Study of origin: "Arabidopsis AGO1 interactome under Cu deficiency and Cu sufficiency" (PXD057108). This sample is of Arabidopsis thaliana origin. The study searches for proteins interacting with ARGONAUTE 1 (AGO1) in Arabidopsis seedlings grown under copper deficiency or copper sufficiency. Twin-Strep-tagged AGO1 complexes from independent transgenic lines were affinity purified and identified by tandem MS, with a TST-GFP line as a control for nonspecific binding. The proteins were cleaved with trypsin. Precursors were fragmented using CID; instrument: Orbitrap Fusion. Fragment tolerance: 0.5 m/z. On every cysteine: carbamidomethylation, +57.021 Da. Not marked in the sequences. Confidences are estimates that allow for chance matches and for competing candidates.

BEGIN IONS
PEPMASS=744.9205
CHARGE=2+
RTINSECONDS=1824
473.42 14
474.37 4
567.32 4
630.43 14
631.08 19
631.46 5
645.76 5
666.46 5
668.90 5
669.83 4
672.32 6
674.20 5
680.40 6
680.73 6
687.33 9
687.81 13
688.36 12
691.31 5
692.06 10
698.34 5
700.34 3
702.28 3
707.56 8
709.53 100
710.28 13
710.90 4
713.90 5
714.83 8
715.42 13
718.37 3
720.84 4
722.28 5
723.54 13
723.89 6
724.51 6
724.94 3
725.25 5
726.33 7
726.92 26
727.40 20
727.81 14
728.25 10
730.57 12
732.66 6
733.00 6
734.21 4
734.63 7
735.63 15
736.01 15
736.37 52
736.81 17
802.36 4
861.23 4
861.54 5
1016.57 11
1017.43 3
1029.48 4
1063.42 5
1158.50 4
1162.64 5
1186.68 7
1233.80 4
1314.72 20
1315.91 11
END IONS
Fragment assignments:
ion	m/z
y4	473.42
y8	861.54
y11	1162.64
y12	1233.80
b7	715.42
b10	1016.57
b12	1186.68
b13	1314.72
b7-NH3	698.34
precursor-H2O^2+	736.37
precursor-NH3^2+	736.81
y4 M+1	474.37
b10 M+1	1017.43
b13 M+1	1315.91
Best candidate: VRAVAMSATEGLKR
Posterior probability: 0.99
Alternatives: none
PTMs: none; Molecular formula: C62H113N21O19S; Monoisotopic mass: 1487.8242 Da; Mass error: +1.5 ppm; Matched intensity: 26%; Cleavages seen: 7 of 13; Precursor neutral mass: 1487.826 Da